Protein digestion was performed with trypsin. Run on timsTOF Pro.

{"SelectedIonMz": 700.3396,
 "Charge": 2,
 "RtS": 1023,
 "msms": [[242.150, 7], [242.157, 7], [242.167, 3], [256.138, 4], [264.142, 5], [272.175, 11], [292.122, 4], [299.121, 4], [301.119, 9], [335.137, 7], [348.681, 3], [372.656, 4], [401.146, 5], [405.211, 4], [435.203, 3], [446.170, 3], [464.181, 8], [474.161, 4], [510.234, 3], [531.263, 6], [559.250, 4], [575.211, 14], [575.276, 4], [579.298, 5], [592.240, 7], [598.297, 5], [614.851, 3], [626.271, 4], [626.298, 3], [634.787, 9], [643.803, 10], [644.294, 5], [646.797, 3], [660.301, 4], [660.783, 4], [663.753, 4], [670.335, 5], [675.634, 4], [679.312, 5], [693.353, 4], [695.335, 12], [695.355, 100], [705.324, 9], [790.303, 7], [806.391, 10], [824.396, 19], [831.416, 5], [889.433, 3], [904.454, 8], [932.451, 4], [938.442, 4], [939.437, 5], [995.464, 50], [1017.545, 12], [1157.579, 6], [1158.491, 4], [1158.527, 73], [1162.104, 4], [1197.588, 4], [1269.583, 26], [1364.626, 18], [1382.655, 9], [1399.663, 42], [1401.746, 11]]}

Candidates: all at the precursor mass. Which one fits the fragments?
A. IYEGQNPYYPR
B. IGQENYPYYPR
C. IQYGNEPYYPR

IQYGNEPYYPR, option C.

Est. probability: 99%
Fragment annotation: {"695.355": "y5", "1158.527": "y9", "995.464": "y8", "1399.663": "precursor", "824.396": "y6", "272.175": "y2", "806.391": "y6-H2O", "643.803": "y10²⁺", "705.324": "b6", "301.119": "int GNE", "634.787": "y10-H2O²⁺", "464.181": "int YGNE", "242.150": "b2", "335.137": "int YGN", "598.297": "y4", "939.437": "y7 M+1", "405.211": "b3", "938.442": "y7", "559.250": "b5-NH3"}